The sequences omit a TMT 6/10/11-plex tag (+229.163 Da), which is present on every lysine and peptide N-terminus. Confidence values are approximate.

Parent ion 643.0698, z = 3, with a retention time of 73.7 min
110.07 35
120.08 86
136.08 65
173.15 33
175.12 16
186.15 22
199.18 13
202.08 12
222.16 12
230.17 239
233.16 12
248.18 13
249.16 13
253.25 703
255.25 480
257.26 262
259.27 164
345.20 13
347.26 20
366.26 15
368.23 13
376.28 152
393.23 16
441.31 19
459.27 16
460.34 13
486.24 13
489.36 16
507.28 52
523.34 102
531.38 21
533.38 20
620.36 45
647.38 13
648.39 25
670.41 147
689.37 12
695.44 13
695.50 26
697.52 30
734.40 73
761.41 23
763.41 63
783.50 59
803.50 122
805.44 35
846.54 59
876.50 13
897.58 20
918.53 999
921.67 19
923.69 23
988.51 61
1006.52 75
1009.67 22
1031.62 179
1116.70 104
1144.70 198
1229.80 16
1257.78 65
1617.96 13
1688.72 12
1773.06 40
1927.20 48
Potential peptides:
- TKDDILLFFK (99%)
Chemical formula: C84[13C]12H154N15[15N]3O22; Theoretical neutral mass: 1926.1799 Da; Explained intensity: 48%; Bonds covered: 8 of 9; Stretches of unproven order: T1-K2
Fragment assignments:
120.08	imm. F
230.17	tag ion
376.28	y1
523.34	y2
620.36	y8^2+
670.41	y3
783.50	y4
803.50	b3
918.53	b4
1009.67	y6
1031.62	b5
1116.70	a6
1144.70	b6
1229.80	a7
1257.78	b7

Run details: The sample was prepared from Lathyrus oleraceus subsp. oleraceus. Peptides were generated by digestion with trypsin. Acquisition instrument: Q Exactive.